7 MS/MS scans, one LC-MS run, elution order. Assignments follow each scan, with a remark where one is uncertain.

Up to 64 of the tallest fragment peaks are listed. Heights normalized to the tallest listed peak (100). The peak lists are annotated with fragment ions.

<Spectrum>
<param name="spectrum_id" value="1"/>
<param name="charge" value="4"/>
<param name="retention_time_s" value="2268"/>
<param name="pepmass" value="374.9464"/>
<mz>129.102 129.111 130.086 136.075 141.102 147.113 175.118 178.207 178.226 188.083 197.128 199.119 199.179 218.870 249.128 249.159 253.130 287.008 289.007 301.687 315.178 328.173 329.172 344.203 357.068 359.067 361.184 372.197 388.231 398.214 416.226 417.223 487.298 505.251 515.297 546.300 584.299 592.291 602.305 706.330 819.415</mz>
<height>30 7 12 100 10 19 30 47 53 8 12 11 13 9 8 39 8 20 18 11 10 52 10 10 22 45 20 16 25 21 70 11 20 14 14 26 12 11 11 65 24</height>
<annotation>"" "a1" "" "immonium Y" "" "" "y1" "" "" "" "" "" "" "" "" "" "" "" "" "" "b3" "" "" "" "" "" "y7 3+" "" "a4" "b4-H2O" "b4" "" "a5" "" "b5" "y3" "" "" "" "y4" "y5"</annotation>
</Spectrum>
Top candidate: RGTTVYLC[+57.0215]EK[+114.0429]R, 0.99
Molecular formula: C62H105N21O20S
Calculated monoisotopic mass: 1495.7565 Da
Precursor error: -0.0 ppm
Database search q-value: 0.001

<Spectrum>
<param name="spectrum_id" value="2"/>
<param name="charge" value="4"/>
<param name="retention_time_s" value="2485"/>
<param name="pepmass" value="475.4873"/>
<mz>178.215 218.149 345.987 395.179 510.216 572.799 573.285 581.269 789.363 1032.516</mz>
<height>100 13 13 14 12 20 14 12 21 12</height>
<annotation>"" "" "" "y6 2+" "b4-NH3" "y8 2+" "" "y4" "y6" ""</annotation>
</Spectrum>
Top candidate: QFHNEVLK[+114.0429]AHNEYR, 0.60; none of these, 0.40

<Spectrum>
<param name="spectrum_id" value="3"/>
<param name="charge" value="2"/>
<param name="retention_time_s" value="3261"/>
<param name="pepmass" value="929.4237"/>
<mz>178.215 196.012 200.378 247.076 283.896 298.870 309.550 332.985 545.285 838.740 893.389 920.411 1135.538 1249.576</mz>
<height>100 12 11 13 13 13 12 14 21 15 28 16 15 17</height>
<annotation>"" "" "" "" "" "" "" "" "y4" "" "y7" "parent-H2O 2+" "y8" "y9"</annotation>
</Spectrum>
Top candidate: WFTSSNK[+114.0429]STC[+57.0215]PLC[+57.0215]R, 0.90
Molecular formula: C78H120N24O25S2
Calculated monoisotopic mass: 1856.8298 Da
Precursor error: +1.6 ppm
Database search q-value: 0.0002

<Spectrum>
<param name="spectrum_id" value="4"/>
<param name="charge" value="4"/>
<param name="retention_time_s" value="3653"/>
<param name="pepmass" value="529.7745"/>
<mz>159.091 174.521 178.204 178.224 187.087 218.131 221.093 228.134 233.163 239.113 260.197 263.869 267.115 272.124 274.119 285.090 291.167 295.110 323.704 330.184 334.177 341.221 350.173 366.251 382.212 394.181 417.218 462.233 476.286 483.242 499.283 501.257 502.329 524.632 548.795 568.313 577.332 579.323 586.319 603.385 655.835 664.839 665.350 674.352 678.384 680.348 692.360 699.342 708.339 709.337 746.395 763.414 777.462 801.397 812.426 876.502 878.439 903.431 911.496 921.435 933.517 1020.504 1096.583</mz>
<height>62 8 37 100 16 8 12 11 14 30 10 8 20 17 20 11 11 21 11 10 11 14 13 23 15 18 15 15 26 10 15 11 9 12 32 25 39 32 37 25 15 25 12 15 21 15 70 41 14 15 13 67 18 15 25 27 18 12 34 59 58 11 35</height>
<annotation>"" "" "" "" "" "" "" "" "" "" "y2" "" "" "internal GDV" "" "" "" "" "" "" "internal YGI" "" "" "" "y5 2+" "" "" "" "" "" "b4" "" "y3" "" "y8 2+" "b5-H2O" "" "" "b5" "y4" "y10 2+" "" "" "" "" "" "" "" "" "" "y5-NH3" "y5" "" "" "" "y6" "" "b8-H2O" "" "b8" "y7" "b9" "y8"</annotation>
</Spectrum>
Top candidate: KIQESYGDVYGIC[+57.0215]TK[+114.0429]LK, 0.99
Molecular formula: C93H150N24O30S
Calculated monoisotopic mass: 2115.0670 Da
Precursor error: +0.9 ppm
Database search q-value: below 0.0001

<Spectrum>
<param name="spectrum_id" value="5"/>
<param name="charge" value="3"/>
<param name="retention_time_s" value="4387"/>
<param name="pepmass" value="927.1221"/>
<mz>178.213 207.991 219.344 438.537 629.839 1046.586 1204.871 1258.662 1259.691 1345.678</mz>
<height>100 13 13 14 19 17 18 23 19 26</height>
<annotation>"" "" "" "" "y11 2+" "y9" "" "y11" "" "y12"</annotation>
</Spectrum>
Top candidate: WKGDNSSVSSLC[+57.0215]ISPDGK[+114.0429]MLLSAGR, 0.60; none of these, 0.40

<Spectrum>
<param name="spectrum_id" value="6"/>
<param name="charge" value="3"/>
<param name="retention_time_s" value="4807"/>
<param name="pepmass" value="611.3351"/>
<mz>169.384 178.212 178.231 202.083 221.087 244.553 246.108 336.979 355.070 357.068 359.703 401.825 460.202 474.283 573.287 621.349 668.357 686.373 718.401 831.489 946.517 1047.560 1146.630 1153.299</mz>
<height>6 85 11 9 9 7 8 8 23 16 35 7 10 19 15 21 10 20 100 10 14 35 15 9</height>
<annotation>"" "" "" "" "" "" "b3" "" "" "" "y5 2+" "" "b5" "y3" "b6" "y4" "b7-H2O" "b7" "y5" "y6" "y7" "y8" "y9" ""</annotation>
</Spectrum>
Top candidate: TGSVDIIVTDLPFGK[+114.0429]R, 0.99
Molecular formula: C81H134N22O26
Calculated monoisotopic mass: 1830.9840 Da
Precursor error: -0.3 ppm
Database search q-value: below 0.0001

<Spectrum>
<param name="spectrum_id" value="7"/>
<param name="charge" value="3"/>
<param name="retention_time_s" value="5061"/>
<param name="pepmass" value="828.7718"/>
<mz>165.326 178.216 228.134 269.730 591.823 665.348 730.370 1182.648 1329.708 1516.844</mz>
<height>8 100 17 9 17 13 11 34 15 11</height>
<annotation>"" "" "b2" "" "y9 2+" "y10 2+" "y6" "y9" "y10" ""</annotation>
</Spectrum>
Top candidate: VQEAINSLGGSVFPK[+114.0429]LNWSAPR, 0.60; none of these, 0.40

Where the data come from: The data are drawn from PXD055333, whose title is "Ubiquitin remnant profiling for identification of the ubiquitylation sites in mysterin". Sample species: Homo sapiens. Sample details: strain: HEK293T; material: cells; genotype: mysterin RING finger and ATPase mutant (H4014N/K2426A/K2775A) overexpression; extract: K-ε-GG ubiquitin remnant peptide enrichment. Peptides were produced with trypsin as the protease. The peptide ions were fragmented by HCD; the mass spectrometer was Orbitrap Fusion Lumos.